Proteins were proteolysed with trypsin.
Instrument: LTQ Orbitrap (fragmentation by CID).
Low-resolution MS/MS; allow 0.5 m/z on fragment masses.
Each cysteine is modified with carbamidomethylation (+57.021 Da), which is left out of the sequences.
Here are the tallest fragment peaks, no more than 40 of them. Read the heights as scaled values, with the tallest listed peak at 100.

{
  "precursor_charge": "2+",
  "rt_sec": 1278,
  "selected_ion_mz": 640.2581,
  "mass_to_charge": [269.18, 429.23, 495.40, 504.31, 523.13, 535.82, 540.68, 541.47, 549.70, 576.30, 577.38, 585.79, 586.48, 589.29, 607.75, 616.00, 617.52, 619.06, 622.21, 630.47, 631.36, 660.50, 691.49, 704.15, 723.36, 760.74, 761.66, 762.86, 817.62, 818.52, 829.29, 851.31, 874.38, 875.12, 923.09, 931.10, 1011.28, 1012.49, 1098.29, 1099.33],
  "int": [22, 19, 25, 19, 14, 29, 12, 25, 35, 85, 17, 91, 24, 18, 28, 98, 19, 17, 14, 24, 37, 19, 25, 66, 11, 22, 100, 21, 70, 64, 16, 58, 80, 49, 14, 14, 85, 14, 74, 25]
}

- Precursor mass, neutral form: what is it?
  Take the m/z, subtract 1.00728, multiply what remains by 2, and you get 1278.502 Da.

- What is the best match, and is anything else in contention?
  KGYNIDCCSY
Confidence: 99%

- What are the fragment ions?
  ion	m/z
y2	269.18
y3	429.23
y4	589.29
y5	704.15
y7	931.10
b5	576.30
b6	691.49
b7	851.31
b8	1011.28
b9	1098.29
b9(2+)	549.70
p-H2O(2+)	631.36
b5 M+1	577.38
b9 M+1	1099.33

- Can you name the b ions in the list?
  b5, b6, b7, b8 and b9.